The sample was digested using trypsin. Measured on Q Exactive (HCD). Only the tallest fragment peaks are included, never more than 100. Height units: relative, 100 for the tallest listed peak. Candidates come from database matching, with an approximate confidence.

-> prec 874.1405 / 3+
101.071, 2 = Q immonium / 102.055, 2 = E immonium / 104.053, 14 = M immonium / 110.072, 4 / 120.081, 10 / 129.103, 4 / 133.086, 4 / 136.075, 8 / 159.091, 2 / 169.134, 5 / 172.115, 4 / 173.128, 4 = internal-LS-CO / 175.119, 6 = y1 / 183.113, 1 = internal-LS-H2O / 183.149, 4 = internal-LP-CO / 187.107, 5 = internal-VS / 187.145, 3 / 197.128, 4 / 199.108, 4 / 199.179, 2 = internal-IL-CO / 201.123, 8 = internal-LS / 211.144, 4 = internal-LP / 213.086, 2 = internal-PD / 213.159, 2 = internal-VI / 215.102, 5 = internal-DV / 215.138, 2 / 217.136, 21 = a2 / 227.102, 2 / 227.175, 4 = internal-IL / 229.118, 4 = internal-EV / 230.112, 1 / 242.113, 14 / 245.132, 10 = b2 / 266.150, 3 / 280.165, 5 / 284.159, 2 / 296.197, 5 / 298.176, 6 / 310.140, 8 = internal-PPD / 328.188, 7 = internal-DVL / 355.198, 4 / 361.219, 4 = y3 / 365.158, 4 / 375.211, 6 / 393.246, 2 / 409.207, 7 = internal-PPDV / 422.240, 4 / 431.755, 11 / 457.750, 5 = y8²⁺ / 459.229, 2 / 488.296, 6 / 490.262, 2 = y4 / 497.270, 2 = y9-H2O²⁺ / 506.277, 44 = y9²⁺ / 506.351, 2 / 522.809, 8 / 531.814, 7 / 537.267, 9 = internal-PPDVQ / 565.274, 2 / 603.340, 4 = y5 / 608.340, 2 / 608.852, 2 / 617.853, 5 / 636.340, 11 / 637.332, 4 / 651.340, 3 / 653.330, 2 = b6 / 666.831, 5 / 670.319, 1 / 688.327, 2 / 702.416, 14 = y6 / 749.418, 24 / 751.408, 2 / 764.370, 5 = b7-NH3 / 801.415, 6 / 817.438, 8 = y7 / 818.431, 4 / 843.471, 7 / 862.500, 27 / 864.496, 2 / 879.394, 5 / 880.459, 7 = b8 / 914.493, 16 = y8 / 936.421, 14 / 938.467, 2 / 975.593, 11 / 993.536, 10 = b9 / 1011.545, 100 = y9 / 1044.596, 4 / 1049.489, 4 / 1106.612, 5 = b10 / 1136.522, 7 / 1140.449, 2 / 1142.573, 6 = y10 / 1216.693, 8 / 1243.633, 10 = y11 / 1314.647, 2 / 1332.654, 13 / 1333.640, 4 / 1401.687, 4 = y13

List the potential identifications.
MLPPDVQVILLSATMPPDVLEVSR (99%)